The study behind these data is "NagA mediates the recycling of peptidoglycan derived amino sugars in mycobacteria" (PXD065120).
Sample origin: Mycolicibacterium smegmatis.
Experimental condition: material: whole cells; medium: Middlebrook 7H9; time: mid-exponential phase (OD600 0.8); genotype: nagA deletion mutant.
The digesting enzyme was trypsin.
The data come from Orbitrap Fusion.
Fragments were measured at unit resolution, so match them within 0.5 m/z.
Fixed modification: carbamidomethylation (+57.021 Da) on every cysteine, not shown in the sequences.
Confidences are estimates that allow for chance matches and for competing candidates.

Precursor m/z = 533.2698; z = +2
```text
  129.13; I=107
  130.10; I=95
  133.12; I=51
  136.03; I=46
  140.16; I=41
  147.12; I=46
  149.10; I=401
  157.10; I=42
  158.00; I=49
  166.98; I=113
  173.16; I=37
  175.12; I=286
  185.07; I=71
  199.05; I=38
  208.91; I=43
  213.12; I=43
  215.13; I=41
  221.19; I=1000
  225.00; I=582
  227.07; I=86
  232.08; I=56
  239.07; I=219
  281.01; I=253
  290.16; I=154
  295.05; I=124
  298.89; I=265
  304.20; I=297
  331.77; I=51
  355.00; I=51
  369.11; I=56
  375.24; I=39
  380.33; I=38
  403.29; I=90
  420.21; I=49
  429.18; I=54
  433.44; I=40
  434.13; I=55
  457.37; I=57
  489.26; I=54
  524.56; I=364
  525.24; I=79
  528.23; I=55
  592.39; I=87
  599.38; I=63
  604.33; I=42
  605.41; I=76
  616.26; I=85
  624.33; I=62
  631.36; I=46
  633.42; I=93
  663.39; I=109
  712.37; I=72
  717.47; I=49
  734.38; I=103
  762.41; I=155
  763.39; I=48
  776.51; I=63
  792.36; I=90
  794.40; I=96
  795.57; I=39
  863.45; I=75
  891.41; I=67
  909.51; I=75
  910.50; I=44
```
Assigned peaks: [(175.12, "y1 +R"), (304.20, "y2 +E"), (631.36, "y5 +VVE"), (794.40, "y6 +Y"), (909.51, "y7 +D"), (633.42, "b5"), (762.41, "b6 +E"), (157.10, "y1-H2O"), (776.51, "y6-H2O"), (616.26, "b5-NH3"), (129.13, "a1"), (605.41, "a5"), (734.38, "a6"), (863.45, "a7"), (524.56, "parent-H2O^2+"), (136.03, "immonium Y"), (763.39, "b6 iso1"), (795.57, "y6 iso1"), (910.50, "y7 iso1")]
Peptide call: RDYVVEER
Chance of being right: 0.99
Chemical formula: C45H72N14O16; Theoretical neutral mass: 1064.5251 Da; Precursor mass error: -0.0 ppm; Explained intensity: 29%; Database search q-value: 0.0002; Protein: NAD kinase (ppnK, I7FN33); Protein positions: 131-138; Precursor neutral mass: 1064.525 Da; Residues whose order the peaks leave open: none